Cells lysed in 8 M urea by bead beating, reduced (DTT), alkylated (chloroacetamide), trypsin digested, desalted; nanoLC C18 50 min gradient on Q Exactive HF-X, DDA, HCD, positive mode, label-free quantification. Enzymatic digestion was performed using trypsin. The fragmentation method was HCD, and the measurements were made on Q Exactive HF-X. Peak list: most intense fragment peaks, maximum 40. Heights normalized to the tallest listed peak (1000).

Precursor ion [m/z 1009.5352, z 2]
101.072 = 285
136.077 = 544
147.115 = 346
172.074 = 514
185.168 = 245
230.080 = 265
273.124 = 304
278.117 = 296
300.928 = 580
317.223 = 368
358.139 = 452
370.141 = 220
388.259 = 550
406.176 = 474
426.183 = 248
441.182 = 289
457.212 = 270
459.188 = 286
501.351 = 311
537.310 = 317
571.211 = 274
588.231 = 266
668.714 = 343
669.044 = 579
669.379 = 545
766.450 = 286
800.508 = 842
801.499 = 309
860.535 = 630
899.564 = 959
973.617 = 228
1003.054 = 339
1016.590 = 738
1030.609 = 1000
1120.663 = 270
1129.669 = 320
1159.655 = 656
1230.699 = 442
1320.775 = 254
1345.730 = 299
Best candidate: YNQYESIM(ox)LPLINYLK
Match confidence: 99%
Alternative assignments: n/a
Monoisotopic mass: 2017.0231 Da | Error: +16.2 ppm | Share of listed intensity explained: 22% | Bond coverage: 8 of 15 | Residues the ladder does not order: Y1-N2, Y4-E5, S6-I7, P10-I12, N13-L15
Annotation:
101.072 = 285 immonium Q
136.077 = 544 immonium Y
147.115 = 346 y1
172.074 = 514 none
185.168 = 245 none
230.080 = 265 none
273.124 = 304 none
278.117 = 296 b2
300.928 = 580 none
317.223 = 368 none
358.139 = 452 none
370.141 = 220 none
388.259 = 550 none
406.176 = 474 b3
426.183 = 248 none
441.182 = 289 none
457.212 = 270 none
459.188 = 286 none
501.351 = 311 none
537.310 = 317 y4
571.211 = 274 none
588.231 = 266 none
668.714 = 343 none
669.044 = 579 none
669.379 = 545 none
766.450 = 286 none
800.508 = 842 none
801.499 = 309 none
860.535 = 630 y7
899.564 = 959 none
973.617 = 228 y8
1003.054 = 339 none
1016.590 = 738 none
1030.609 = 1000 none
1120.663 = 270 y9
1129.669 = 320 none
1159.655 = 656 none
1230.699 = 442 none
1320.775 = 254 y11
1345.730 = 299 none